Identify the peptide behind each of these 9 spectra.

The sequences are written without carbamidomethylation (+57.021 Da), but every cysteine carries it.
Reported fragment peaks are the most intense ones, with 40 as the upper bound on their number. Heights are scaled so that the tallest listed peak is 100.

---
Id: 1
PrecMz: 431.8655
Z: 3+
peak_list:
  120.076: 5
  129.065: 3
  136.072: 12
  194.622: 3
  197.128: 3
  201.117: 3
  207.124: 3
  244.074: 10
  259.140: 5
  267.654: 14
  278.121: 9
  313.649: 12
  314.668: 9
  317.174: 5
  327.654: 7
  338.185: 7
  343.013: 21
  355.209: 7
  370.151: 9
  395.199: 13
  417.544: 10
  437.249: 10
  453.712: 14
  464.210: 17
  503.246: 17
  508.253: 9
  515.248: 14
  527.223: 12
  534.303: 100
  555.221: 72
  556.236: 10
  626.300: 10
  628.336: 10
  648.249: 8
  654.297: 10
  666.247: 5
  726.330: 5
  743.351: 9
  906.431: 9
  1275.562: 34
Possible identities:
1) QCVYDLCAHK [probable, 90%]
Mods: only the fixed ones | Share of listed intensity explained: 22% | Cleavages seen: 6 of 9
Peak identities:
* 314.668 = y5 2+
* 338.185 = y3-NH3
* 355.209 = y3
* 370.151 = b3-H2O
* 453.712 = y7 2+
* 503.246 = y8 2+
* 515.248 = y4
* 628.336 = y5
* 648.249 = b5-H2O
* 666.247 = b5
* 726.330 = y6-NH3
* 743.351 = y6
* 906.431 = y7

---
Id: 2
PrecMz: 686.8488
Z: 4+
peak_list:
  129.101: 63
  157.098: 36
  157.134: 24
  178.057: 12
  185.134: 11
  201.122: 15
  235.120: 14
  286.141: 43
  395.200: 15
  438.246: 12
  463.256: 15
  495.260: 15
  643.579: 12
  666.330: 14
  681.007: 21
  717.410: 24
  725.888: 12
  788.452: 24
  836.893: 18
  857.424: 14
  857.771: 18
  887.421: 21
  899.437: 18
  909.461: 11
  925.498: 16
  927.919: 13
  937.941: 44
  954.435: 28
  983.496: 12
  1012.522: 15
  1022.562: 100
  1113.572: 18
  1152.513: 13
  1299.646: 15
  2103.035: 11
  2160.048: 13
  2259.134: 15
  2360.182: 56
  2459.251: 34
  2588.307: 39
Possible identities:
1) GVEVTVGHEQEEGGKWPHAGTAEVIK [confident, 99%]
Mods: none | Share of listed intensity explained: 60% | Cleavages seen: 13 of 25
Peak identities:
* 129.101 = a2
* 157.098 = b2
* 201.122 = int(VT)
* 235.120 = int(PH)
* 286.141 = b3
* 463.256 = y9 2+
* 717.410 = y7
* 725.888 = y14 2+
* 788.452 = y8
* 925.498 = y9
* 983.496 = y18 2+
* 1022.562 = y10
* 1299.646 = b25 2+
* 2103.035 = y19
* 2160.048 = y20
* 2259.134 = y21
* 2360.182 = y22
* 2459.251 = y23
* 2588.307 = y24

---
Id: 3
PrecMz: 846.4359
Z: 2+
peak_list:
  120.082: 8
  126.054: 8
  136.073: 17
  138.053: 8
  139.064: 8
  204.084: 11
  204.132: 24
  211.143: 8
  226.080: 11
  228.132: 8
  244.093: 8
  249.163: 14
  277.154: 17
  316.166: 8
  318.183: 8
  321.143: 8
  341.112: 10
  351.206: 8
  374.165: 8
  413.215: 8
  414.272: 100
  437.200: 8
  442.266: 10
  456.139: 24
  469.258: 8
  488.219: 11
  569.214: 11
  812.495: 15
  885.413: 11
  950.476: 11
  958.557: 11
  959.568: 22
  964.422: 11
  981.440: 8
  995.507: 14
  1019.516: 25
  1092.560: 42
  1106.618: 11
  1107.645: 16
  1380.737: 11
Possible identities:
1) ENDDLFFVNAIPLGK [probable, 90%]
Mods: none | Share of listed intensity explained: 35% | Cleavages seen: 4 of 14
Peak identities:
* 120.082 = Imm-F
* 204.132 = y2
* 226.080 = b2-H2O
* 244.093 = b2
* 341.112 = b3-H2O
* 414.272 = y4
* 456.139 = b4-H2O
* 569.214 = b5-H2O
* 958.557 = y9

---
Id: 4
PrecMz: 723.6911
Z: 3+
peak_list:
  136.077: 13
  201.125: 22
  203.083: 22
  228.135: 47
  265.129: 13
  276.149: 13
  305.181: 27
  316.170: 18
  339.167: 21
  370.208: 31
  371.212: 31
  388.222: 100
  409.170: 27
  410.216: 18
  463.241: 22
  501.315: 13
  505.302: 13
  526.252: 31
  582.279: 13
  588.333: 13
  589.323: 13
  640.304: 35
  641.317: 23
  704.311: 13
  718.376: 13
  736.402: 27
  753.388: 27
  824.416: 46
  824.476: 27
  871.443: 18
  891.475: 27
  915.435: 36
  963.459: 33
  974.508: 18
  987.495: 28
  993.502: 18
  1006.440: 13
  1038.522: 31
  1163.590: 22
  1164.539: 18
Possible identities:
1) LNIPRDEQDTYAINSYTR [probable, 90%]
Mods: none | Share of listed intensity explained: 23% | Cleavages seen: 6 of 17 | Protein: Acetyl-CoA acetyltransferase, mitochondrial (ACAT1, A0A4X1UYA3) | Position in protein: 251-268
Peak identities:
* 136.077 = Imm-Y
* 228.135 = b2
* 526.252 = y4
* 640.304 = y5
* 753.388 = y6
* 824.416 = y7
* 987.495 = y8

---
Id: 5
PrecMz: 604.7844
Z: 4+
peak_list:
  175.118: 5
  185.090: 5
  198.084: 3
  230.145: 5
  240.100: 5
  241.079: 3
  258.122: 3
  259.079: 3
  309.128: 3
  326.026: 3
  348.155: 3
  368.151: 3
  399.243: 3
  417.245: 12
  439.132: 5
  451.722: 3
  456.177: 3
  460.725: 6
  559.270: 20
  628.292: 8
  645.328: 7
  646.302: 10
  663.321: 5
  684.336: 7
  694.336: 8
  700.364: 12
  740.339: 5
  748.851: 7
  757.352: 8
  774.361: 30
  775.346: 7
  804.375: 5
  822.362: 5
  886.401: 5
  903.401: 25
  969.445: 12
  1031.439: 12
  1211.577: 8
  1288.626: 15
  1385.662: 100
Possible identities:
1) KTEAESQEQPSANCRPADLER [probable, 90%]
Mods: only the fixed ones | Share of listed intensity explained: 67% | Cleavages seen: 9 of 20
Peak identities:
* 175.118 = y1
* 185.090 = int(PS)
* 258.122 = y4-NH3 2+
* 417.245 = y3
* 559.270 = b5
* 628.292 = b6-H2O
* 646.302 = b6
* 684.336 = y12-H2O 2+
* 700.364 = y6
* 748.851 = y13-NH3 2+
* 757.352 = y13 2+
* 774.361 = b7
* 903.401 = b8
* 1288.626 = y11
* 1385.662 = y12

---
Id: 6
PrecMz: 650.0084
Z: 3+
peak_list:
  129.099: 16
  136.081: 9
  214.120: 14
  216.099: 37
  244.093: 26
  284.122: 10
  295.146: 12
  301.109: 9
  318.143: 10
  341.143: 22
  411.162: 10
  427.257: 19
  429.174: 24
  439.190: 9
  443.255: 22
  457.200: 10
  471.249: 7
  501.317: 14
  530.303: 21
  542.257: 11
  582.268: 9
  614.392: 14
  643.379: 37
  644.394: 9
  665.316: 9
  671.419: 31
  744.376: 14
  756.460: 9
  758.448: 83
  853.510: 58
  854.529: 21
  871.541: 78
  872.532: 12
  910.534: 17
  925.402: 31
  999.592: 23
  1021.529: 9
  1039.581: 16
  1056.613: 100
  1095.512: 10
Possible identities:
1) VNAGDQPGADLGPLISPQAK [probable, 90%]
Mods: none | Share of listed intensity explained: 34% | Cleavages seen: 9 of 19
Peak identities:
* 214.120 = b2
* 244.093 = int(AGD)
* 341.143 = int(DQP)
* 427.257 = y8 2+
* 439.190 = b5-H2O
* 443.255 = y4
* 457.200 = b5
* 530.303 = y5
* 643.379 = y6
* 756.460 = y7
* 853.510 = y8
* 910.534 = y9
* 925.402 = b10
* 1095.512 = b12

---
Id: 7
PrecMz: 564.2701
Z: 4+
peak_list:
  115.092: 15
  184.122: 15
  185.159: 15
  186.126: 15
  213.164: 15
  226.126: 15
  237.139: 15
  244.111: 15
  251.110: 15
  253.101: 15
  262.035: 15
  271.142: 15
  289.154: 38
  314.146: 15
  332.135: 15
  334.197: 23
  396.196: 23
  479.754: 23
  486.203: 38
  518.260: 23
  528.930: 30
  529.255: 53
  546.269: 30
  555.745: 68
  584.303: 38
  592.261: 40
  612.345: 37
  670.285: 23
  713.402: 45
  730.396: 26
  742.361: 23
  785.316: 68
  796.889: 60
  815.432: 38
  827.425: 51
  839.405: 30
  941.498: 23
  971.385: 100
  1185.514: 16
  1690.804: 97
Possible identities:
1) VLRNETNNQTIWDEHDNR [probable, 90%]
Mods: none | Share of listed intensity explained: 31% | Cleavages seen: 8 of 17 | Protein: Tektin (TEKT2, F1SV60) | Position in protein: 44-61
Peak identities:
* 486.203 = y7 2+
* 612.345 = b5
* 670.285 = y5
* 713.402 = b6
* 785.316 = y6
* 827.425 = b7
* 941.498 = b8
* 971.385 = y7
* 1185.514 = y9

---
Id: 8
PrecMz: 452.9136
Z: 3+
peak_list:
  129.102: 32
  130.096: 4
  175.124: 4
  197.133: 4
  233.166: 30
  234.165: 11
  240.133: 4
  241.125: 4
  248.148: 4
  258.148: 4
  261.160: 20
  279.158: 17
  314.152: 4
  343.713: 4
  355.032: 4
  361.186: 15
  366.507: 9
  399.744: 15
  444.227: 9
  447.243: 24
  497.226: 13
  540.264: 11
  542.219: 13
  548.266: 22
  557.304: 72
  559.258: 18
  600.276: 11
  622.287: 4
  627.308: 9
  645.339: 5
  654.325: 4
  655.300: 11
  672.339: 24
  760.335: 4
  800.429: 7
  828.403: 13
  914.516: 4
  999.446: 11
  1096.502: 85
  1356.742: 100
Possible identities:
1) KEWDLKPVADR [confident, 99%]
Mods: none | Share of listed intensity explained: 51% | Cleavages seen: 6 of 10
Peak identities:
* 240.133 = b2-H2O
* 258.148 = b2
* 279.158 = y5 2+
* 361.186 = y3
* 399.744 = y7 2+
* 444.227 = b3
* 447.243 = precursor-NH3 3+
* 542.219 = b4-NH3
* 557.304 = y5
* 559.258 = b4
* 654.325 = b5-H2O
* 655.300 = b5-NH3
* 672.339 = b5
* 800.429 = b6
* 1356.742 = precursor

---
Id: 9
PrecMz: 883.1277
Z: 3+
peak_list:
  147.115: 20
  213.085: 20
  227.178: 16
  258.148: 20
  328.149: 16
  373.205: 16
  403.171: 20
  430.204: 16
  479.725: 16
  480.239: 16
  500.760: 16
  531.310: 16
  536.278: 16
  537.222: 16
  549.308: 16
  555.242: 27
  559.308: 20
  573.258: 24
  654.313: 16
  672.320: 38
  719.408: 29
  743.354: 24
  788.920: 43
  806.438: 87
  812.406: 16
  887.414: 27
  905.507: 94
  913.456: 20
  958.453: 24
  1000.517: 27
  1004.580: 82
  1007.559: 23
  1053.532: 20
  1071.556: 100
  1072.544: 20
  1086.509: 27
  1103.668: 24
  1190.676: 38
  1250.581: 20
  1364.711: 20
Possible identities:
1) TGPM[+15.9949]KEINLAPDSSSVVVSGLMVATK [probable, 90%]
Mods: oxidation on M4 | Share of listed intensity explained: 60% | Cleavages seen: 12 of 25
Peak identities:
* 147.115 = y1
* 403.171 = b4
* 500.760 = b9 2+
* 536.278 = b10 2+
* 549.308 = y5
* 719.408 = y7
* 788.920 = y16 2+
* 806.438 = y8
* 887.414 = b8
* 905.507 = y9
* 1000.517 = b9
* 1004.580 = y10
* 1007.559 = b10-CH4SO
* 1053.532 = b10-H2O
* 1071.556 = b10
* 1103.668 = y11
* 1190.676 = y12

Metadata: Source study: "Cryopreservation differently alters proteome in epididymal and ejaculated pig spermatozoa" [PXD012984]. The biological source of the sample is Sus scrofa domesticus. The sample: material: spermatozoa. Cleaved with trypsin. Data acquired on TripleTOF 5600.